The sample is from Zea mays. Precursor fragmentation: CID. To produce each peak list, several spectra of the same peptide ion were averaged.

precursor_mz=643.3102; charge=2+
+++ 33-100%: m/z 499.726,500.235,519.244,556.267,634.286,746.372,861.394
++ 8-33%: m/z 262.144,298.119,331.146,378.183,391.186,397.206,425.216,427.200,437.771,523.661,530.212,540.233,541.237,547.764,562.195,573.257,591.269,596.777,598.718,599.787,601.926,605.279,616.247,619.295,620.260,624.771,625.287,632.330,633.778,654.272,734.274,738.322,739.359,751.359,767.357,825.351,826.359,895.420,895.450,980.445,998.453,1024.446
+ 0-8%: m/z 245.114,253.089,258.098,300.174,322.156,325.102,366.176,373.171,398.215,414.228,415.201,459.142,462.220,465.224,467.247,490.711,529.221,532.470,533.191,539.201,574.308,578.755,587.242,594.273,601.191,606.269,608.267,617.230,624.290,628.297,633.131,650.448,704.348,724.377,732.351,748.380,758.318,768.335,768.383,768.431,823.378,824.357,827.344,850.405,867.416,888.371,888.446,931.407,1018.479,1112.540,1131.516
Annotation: 861.394: y8, 499.726: y9++, 746.372: y7, 634.286: prec-H2O++, 519.244: y5, 500.235: y9++ isotope, 767.357: b7, 998.453: y9, 632.330: y6, 391.186: y3, 547.764: y10-NH3++, 591.269: y11-NH3++, 425.216: b4, 599.787: y11++, 654.272: b6, 895.420: b9, 739.359: a7, 980.445: y9-H2O, 262.144: y2, 540.233: b5, 1024.446: b10, 253.089: HD internal, 373.171: y3-H2O, 490.711: y9-H2O++, 462.220: y4, 824.357: b8, 366.176: LHD internal, 245.114: y2-NH3, 867.416: a9
Leading candidate: SSLHDNIGAESR
Confidence in the match: firm, 99%
Elemental formula: C51H84N18O21 | Explained intensity: 54% | Residues the ladder does not order: S2-L3, S11-R12